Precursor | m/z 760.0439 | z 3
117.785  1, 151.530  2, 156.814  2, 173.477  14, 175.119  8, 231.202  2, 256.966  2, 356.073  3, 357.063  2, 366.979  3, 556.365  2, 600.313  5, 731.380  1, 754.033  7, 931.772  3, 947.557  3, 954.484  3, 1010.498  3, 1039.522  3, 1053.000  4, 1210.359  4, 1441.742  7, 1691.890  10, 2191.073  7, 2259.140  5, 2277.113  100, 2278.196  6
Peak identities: 175.119: y1 +R | 600.313: y10^2 | 1441.742: y12 +LE | 1691.890: y14 +HL | 954.484: y16^2 +SE | 2191.073: y19 +PGE | 1010.498: y17-NH3^2 | 754.033: parent-H2O^3
Sequence: SPGESEHLLEPAEAERSQRR, probability 0.90
Monoisotopic mass: 2277.1098 Da
Precursor mass error: +0.0 ppm
Bond coverage: 6 of 19
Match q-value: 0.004
Organism: Homo sapiens
Neutral mass: 2277.110 Da
Order taken from the database: P2-E4, S5-E6, H7-L8, L9-E10, P11-R19

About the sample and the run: The sample is from Homo sapiens. Sample conditions: material: B lymphoblastoid cells (EBV-transformed), HLA-DQ8 immunopurified peptides; extract: anti-HLA-DQ immunoaffinity, acid elution. Proteolytic digestion was not part of the sample preparation. Recorded on Orbitrap Fusion.